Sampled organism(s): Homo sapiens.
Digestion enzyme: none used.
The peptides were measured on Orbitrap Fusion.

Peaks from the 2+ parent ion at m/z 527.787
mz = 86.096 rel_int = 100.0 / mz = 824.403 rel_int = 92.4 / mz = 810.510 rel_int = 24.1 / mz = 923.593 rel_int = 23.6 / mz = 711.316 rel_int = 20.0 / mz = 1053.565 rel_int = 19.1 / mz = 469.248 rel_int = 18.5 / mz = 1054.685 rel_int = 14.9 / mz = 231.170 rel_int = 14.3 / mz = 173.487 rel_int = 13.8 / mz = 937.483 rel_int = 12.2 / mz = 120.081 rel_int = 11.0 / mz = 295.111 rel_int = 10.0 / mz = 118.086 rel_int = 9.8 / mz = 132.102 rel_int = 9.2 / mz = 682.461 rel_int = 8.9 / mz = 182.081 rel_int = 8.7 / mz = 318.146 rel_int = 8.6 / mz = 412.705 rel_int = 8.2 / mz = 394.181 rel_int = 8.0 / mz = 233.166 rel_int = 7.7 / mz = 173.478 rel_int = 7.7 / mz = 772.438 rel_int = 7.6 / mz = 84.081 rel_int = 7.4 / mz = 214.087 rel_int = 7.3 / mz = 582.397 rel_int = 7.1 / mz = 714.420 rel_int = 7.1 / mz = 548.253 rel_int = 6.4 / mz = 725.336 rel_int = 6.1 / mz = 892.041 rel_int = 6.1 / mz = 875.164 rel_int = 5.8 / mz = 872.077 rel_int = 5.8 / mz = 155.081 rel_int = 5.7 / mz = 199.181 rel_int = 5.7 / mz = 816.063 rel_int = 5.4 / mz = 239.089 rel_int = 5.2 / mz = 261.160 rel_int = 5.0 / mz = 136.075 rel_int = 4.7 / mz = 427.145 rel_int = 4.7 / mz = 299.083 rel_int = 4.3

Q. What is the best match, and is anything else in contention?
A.
1. FM[Oxidation]VPGYLLV (0.99)

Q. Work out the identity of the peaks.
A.
m/z 86.10: L/I immonium
m/z 118.09: y1
m/z 120.08: F immonium
m/z 136.08: Y immonium
m/z 155.08: int. PG
m/z 231.17: y2
m/z 295.11: b2
m/z 318.15: int. PGY
m/z 394.18: b3
m/z 548.25: b5
m/z 711.32: b6
m/z 824.40: b7
m/z 937.48: b8